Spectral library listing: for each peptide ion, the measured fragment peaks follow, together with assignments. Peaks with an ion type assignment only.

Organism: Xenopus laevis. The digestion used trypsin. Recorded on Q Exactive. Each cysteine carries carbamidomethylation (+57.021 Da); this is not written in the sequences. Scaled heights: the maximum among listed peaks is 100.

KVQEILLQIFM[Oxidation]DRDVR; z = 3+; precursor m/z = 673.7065
274.187 = 100 y_2
873.467 = 23 b_14++
914.010 = 18 y_15-CH4SO++
946.009 = 17 y_15++
832.446 = 14 y_13++
800.449 = 10 y_13-CH4SO++
767.923 = 9 y_12++
175.120 = 7 y_1
887.965 = 7 y_14-NH3++
735.924 = 7 y_12-CH4SO++
711.390 = 6 y_11++
228.171 = 6 b_2
679.382 = 5 y_11-CH4SO++
545.318 = 4 y_4
371.198 = 4 y_3-H2O
356.228 = 4 b_3
P(correct): 0.95
Alternative assignments: KVQEIILQIFM[Oxidation]DRDVR, probability 0.05

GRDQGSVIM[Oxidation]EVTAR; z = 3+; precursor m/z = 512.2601
700.337 = 100 b_7
575.315 = 67 y_5
722.349 = 60 y_6
658.352 = 50 y_6-CH4SO
672.343 = 39 a_7
490.928 = 34 precursor-CH4SO+++
347.203 = 34 y_3
601.268 = 34 b_6
446.272 = 32 y_4
813.420 = 30 b_8
583.261 = 16 b_6-H2O
835.435 = 15 y_7
175.119 = 15 y_1
785.430 = 15 a_8
771.438 = 14 y_7-CH4SO
329.679 = 14 y_6-CH4SO++
361.678 = 12 y_6++
341.667 = 11 b_7-H2O++
246.156 = 9 y_2
418.219 = 9 y_7++
386.222 = 7 y_7-CH4SO++
277.086 = 7 internal M[Oxidation]E
292.133 = 7 b_6-H2O++
557.304 = 5 y_5-H2O
261.125 = 3 internal IM[Oxidation]
682.323 = 3 b_7-H2O
350.672 = 3 b_7++
1089.500 = 3 b_10
704.334 = 3 y_6-H2O
376.154 = 3 internal M[Oxidation]EV
514.236 = 2 b_5
390.171 = 2 internal IM[Oxidation]E
502.760 = 2 y_9-NH3++
P(correct): 0.99